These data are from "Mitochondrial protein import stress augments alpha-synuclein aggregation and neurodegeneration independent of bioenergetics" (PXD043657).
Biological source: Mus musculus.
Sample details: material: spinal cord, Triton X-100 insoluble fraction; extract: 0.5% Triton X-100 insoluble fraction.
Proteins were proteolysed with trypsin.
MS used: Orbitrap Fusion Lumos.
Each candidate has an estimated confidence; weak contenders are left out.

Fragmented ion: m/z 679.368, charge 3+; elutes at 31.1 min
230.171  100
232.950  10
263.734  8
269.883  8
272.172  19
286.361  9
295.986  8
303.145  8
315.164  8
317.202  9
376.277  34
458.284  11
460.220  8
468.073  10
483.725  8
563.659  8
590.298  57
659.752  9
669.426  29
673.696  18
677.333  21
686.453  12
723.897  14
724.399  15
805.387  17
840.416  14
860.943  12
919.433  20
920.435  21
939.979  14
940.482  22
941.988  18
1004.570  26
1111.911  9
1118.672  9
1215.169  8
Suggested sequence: [TMT6plex]-STGDSQNLGSSSPGRK[TMT6plex]
Posterior probability: 0.99
Elemental formula: C77[13C]8H144N24[15N]2O31
Matched intensity: 59%
Backbone bonds with an ion: 8 of 15
From protein: Growth arrest-specific protein 7 (Gas7, Q60780)
Observed mass: 2035.082 Da
Annotated peaks:
- 376.277: y(1)+ +K[TMT6plex]
- 686.453: y(4)+ +PGR
- 1004.570: y(8)+
- 723.897: y(12)++
- 317.202: b(1)+ +[TMT6plex]-S
- 590.298: b(4)+ +TGD
- 677.333: b(5)+ +S
- 805.387: b(6)+ +Q
- 919.433: b(7)+ +N
- 669.426: y(4)-NH3+
- 230.171: intact tag
- 724.399: y(12)++ iso1
- 920.435: b(7)+ iso1